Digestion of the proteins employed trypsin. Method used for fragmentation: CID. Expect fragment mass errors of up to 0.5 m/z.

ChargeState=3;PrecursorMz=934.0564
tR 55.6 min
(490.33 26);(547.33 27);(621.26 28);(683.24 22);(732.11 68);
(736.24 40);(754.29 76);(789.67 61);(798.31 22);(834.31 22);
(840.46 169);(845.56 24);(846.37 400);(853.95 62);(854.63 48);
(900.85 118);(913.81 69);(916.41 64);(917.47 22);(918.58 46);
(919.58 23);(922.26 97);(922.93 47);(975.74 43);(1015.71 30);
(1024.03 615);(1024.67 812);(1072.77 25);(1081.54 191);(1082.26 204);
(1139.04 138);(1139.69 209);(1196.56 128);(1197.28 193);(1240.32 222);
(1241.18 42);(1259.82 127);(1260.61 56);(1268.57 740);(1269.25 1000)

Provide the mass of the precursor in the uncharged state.
2799.147 Da. Working: subtract the proton mass 1.00728 from the m/z, then multiply by 3.

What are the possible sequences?
#1 TYGSDDDPNEEDSSTFSYKDMIQR (prob. 0.99)

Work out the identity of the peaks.
547.33: y4 | 621.26: b6-18 | 732.11: y12^2 | 736.24: b7-18 | 754.29: b7 | 789.67: y13^2 | 846.37: y22^3 | 853.95: y14^2 | 900.85: y23^3 | 918.58: y15^2 | 975.74: y16^2 | 1024.03: y17^2 | 1081.54: y18^2 | 1139.04: y19^2 | 1196.56: y20^2 | 1240.32: y21^2 | 1259.82: y22-18^2 or y22-17^2 | 1268.57: y22^2

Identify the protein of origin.
Reticulocalbin-3 (CGI_10008850, K1PH89), residues 149 to 172; it is shared, with other genes numbering 1.

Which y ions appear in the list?
y4, y12, y13, y14, y15, y16, y17, y18, y19, y20, y21, y22 and y23.

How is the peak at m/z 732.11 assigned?
m/z 732.11 represents y12^2, namely the last 12 residues (SSTFSYKDMIQR), charge 2+.

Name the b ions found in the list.
b7.